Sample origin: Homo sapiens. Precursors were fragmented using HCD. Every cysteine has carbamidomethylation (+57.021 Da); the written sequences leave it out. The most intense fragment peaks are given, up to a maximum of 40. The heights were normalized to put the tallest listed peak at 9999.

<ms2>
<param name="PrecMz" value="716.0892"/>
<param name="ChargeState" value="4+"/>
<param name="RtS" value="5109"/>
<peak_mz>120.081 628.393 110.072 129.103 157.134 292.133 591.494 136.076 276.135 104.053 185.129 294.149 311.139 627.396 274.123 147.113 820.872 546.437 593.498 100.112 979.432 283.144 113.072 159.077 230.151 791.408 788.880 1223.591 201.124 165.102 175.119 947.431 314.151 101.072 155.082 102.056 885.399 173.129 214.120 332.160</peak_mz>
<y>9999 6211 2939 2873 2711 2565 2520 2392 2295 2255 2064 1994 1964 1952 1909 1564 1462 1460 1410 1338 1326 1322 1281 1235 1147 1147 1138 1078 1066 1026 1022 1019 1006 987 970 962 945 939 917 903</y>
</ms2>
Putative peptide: ALFQPSFLGMESCGIHETTFNSIM(+15.99)K, strong
Molecular formula: C126H193N31O39S3; Precursor mass error: +1.5 ppm; Share of listed intensity explained: 52%; Bond coverage: 8 of 24; Precursor neutral mass: 2860.328 Da; Order not shown by the fragments: A1-L2, F3-F7, G9-M10, S12-I15, H16-I23
Explained peaks:
- immonium Q, 101.072
- immonium E, 102.056
- immonium M, 104.053
- immonium H, 110.072
- immonium F, 120.081
- y1-H2O, 129.103
- y1, 147.113
- a2, 157.134
- b2, 185.129
- y2-CH4SO, 230.151
- y2, 294.149
- internal PSF-H2O, 314.151
- internal PSF, 332.160
- y14-CH4SO²⁺, 788.880
- b7, 791.408
- y14²⁺, 820.872
- y15²⁺, 885.399
- y17-CH4SO²⁺, 947.431
- y17²⁺, 979.432
- y10, 1223.591